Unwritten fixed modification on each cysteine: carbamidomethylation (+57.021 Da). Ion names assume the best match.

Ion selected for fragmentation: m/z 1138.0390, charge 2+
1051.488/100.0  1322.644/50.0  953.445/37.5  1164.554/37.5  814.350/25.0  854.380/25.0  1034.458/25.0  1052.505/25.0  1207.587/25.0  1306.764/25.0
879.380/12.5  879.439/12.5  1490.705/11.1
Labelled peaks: 1051.488 (y(9)), 1164.554 (y(10) +L), 1322.644 (y(12) +GT), 953.445 (b(8)), 1034.458 (y(9)-NH3), 1207.587 (b(11)-NH3)
Candidate: SQVTFFDQGTLPCFNLDGTK (prob. 60%); alternatively another sequence or form (prob. 40%)

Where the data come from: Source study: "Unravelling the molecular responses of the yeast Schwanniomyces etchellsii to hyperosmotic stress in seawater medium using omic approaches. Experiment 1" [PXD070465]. Conditions of this sample: organism: Schwanniomyces etchellsii; strain: CECT 11406; material: yeast cells. The protease used was trypsin. Which instrument? TripleTOF 6600+.